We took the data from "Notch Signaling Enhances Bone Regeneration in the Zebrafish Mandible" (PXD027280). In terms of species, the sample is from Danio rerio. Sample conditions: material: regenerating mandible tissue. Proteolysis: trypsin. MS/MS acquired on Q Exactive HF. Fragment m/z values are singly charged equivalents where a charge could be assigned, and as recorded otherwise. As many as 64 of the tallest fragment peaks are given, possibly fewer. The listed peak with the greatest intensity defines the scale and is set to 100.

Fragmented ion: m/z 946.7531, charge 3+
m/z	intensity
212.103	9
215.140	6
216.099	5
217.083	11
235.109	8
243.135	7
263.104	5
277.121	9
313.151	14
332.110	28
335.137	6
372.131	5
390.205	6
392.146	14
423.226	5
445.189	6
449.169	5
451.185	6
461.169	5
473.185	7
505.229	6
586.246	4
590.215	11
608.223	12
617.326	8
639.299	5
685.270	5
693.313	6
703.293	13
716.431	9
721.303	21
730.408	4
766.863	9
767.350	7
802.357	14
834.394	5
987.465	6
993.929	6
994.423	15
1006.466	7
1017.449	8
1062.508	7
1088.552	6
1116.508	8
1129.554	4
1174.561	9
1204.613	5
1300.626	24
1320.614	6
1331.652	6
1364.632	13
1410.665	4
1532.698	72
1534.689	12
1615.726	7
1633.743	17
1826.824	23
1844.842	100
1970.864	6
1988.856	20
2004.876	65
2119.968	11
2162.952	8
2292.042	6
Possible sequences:
1) SEDFELIC[Carbamidomethyl]PNTPDTTMK[Carbamidomethyl]YTDFEK (70%)
2) SEDFELIC[Carbamidomethyl]PNTPDTTM[Carbamidomethyl]KYTDFEK (5%)
Fragment annotation (best match):
mz,ion
212.103,int PN
215.140,int EL-CO
216.099,int NT
217.083,b(2)
235.109,int DF-CO
243.135,int EL
263.104,int DF
277.121,int FE
313.151,int PNT
332.110,b(3)
390.205,int FEL
392.146,int EDF
423.226,y(3)
449.169,int DTTM
461.169,b(4)-H2O
473.185,int C[Carbamidomethyl]PNT
505.229,int DFEL
590.215,b(5)-H2O
608.223,b(5)
639.299,y(5)
693.313,a(6)
703.293,b(6)-H2O
721.303,b(6)
766.863,y(12)++
802.357,y(6)
834.394,b(7)
993.929,y(16)-H2O++
994.423,b(8)
1320.614,y(10)
1532.698,y(12)
1615.726,y(13)-H2O
1633.743,y(13)
1826.824,y(15)-H2O
1844.842,y(15)
2004.876,y(16)